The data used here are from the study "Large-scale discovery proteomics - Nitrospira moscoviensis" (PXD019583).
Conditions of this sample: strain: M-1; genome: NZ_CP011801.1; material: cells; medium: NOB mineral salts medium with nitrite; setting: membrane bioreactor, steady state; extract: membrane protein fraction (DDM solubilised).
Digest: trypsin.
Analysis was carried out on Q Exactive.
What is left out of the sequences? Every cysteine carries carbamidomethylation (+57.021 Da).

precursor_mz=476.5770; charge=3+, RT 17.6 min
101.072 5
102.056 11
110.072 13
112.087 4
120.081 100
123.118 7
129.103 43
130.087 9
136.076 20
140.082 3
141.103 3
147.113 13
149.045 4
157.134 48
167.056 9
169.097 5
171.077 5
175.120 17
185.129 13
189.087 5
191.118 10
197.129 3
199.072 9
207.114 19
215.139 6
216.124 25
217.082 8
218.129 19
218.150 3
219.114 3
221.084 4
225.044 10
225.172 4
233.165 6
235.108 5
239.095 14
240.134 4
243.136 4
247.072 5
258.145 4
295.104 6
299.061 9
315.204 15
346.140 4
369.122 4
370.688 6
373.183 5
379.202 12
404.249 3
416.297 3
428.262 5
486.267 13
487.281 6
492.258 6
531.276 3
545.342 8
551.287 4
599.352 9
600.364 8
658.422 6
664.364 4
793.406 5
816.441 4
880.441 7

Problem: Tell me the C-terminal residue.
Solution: Lysine (K).

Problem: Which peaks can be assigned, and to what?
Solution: 102.056 [E immonium], 120.081 [F immonium], 129.103 [y1-H2O], 130.087 [y1-NH3], 147.113 [y1], 157.134 [a2], 185.129 [b2], 258.145 [y2-H2O], 404.249 [y3], 551.287 [y4], 664.364 [y5], 793.406 [y6], 816.441 [y7-CH4SO], 880.441 [y7]

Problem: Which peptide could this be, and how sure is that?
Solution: ALESFSEIM[Oxidation]KEK 0.99

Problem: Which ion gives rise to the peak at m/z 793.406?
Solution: The peak at m/z 793.406 is the ion y6, which here means the last 6 residues (EIMKEK), charge 1+.

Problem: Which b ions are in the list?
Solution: b2.

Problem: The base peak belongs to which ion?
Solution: m/z 120.081 is F immonium: the immonium ion of phenylalanine.

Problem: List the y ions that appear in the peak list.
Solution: y1, y3, y4, y5, y6 and y7.